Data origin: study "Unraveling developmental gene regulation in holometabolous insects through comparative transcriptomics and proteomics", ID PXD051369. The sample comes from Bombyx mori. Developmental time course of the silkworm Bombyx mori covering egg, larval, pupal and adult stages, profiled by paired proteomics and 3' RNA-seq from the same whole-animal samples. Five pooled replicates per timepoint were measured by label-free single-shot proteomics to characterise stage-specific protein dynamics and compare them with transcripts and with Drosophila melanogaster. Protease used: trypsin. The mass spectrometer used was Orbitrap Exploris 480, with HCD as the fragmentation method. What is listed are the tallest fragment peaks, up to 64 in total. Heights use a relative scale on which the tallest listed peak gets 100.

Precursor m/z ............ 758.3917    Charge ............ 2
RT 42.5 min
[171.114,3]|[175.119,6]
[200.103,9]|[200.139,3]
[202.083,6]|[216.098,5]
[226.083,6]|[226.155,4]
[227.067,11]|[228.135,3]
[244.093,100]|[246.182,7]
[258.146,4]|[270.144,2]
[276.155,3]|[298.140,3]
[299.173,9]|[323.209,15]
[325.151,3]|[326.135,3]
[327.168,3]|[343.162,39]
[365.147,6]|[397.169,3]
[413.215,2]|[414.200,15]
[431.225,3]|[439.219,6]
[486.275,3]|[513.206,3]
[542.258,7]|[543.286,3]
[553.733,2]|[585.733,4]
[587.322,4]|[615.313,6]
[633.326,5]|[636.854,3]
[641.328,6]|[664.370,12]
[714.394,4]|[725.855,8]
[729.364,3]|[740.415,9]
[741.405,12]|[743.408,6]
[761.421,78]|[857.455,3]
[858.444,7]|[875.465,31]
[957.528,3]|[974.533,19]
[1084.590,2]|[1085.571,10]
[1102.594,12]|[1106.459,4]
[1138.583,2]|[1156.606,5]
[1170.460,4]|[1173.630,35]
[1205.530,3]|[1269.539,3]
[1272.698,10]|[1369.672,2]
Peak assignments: y(2) +EK at 276.155; y(3) +Y at 439.219; y(5) +PK at 664.370; y(6) +P at 761.421; y(7) +N at 875.465; y(8) +V at 974.533; y(9) +Q at 1102.594; y(10) +A at 1173.630; y(10)^2 at 587.322; y(11) +V at 1272.698; y(11)^2 at 636.854; b(2) +DQ at 244.093; b(3) +V at 343.162; b(4) +A at 414.200; b(5) +Q at 542.258; b(6) +V at 641.328; b(12) at 1369.672; y(2)-H2O at 258.146; y(6)-H2O at 743.408; y(7)-H2O at 857.455; y(7)-NH3 at 858.444; y(9)-H2O at 1084.590; y(9)-NH3 at 1085.571; y(9)-NH3^2 at 543.286; y(10)-NH3 at 1156.606; b(2)-H2O at 226.083; b(2)-NH3 at 227.067; b(3)-H2O at 325.151; b(3)-NH3 at 326.135; b(4)-NH3 at 397.169; a(2) at 216.098; VA internal at 171.114; AQ internal at 200.103; QV-CO internal at 200.139; PK internal at 226.155; QV internal at 228.135; QVA internal at 299.173; PPK internal at 323.209; AQVN internal at 413.215; PPKY internal at 486.275; PPKYE internal at 615.313
Best hit: DQVAQVNPPKYEK [0.99]
Calculated mass: 1514.7729 Da; Matched intensity: 83%; Backbone bonds with an ion: 10 of 12; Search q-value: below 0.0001; Residues the ladder does not order: D1-Q2, P9-K10